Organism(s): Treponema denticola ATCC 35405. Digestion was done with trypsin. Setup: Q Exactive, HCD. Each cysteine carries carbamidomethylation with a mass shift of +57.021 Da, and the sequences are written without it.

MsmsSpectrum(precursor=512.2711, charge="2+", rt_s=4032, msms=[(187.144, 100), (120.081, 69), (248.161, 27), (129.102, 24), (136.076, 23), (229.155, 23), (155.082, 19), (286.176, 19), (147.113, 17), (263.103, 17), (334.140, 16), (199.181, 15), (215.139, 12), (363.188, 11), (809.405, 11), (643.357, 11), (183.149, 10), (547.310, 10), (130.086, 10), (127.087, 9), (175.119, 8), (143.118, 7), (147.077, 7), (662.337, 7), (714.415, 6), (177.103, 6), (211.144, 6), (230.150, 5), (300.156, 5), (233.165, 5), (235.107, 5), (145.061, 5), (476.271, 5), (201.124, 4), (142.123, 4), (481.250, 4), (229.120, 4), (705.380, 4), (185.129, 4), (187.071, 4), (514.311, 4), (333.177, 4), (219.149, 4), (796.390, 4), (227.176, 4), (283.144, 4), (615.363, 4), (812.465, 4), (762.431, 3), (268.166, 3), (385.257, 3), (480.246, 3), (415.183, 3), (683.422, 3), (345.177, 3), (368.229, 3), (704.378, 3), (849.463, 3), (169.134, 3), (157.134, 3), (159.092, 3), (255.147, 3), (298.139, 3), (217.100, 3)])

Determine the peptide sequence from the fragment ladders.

Precursor m/z = 512.2711, charge = 2+, neutral mass = 1022.528 Da.

y ladder as read from the C-terminus, with water plus a proton (19.018) as the base:
y1 147.113: +128.095 = K
y2 248.161: +101.048 = T
y3 363.188: +115.027 = D
y4 476.271: +113.083 = L/I
y5 547.310: +71.039 = A
y6 662.337: +115.027 = D
y7 809.405: +147.068 = F
Delta mass, final y ion to intact peptide (MH+): 214.13 = a gap that could be L/I + T

These singly charged ions give only part of the sequence: [214.13]FDALDTK. L stands for leucine or isoleucine, which have the same mass.

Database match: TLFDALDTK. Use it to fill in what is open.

Gap 214.13 -> TL (214.132)
The whole peptide comes to 1022.528 Da, against 1022.528 measured.

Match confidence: almost certain, 99%
Peaks accounted for:
120.081,immonium F
129.102,y1-H2O
130.086,y1-NH3
147.113,y1
157.134,internal-AL-CO
185.129,internal-AL
187.071,internal-DA
187.144,a2
201.124,internal-LD-CO
215.139,b2
229.120,internal-LD
230.150,y2-H2O
235.107,internal-FD-CO
248.161,y2
263.103,internal-FD
300.156,internal-DAL
334.140,internal-FDA
345.177,y3-H2O
363.188,y3
415.183,internal-DALD
476.271,y4
547.310,y5
662.337,y6
809.405,y7